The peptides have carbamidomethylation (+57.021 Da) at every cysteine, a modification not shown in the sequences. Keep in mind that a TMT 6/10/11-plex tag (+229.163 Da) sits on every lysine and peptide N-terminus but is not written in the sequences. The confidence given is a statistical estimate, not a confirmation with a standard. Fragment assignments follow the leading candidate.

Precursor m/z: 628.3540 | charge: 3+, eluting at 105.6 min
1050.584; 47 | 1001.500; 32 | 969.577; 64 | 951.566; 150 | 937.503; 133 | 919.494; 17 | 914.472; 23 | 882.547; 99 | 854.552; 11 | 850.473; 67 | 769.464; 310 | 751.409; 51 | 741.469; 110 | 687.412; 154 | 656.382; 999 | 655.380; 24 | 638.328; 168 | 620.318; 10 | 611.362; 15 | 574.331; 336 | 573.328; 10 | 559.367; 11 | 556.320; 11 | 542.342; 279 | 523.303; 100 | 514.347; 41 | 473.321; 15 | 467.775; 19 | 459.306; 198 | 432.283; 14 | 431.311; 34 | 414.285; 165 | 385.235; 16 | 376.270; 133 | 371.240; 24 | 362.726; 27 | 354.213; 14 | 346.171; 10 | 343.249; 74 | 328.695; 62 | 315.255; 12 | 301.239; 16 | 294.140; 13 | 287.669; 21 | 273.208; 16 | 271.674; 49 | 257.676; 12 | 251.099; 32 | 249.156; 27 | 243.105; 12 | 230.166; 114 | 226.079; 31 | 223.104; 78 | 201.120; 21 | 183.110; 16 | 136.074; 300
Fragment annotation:
mz,ion
376.270,y1
523.303,y2
638.328,y3
751.409,y4
914.472,y5
1001.500,y6
343.249,b1
414.285,b2
542.342,b3
656.382,b4
769.464,b5
882.547,b6
969.577,b7
459.306,y2-CH4SO
574.331,y3-CH4SO
620.318,y3-H2O
687.412,y4-CH4SO
850.473,y5-CH4SO
937.503,y6-CH4SO
1050.584,y7-CH4SO
951.566,b7-H2O
315.255,a1
514.347,a3
741.469,a5
854.552,a6
183.110,internal LS-H2O
201.120,internal LS
223.104,internal SY-CO
243.105,internal QN
251.099,internal SY
136.074,Y immonium
230.166,intact tag
Proposed peptide: LAQNILSYLDM[+15.9949]K - very strong, 99%
Modifications: oxidation on M11
Monoisotopic mass: 1882.0640 Da
Precursor error: -12.6 ppm
Share of listed intensity explained: 90%
Taxon: Mus musculus
Neutral mass: 1882.040 Da
Order not shown by the fragments: none

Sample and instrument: Taxon: Mus musculus. Experimental condition: run type: fraction series; material: striatum; mixed conditions: vehicle + L-dopa and sitagliptin + L-dopa; fraction: fraction 01. enzyme=trypsin. Instrument used: Orbitrap Exploris 240. Fragmentation used: HCD.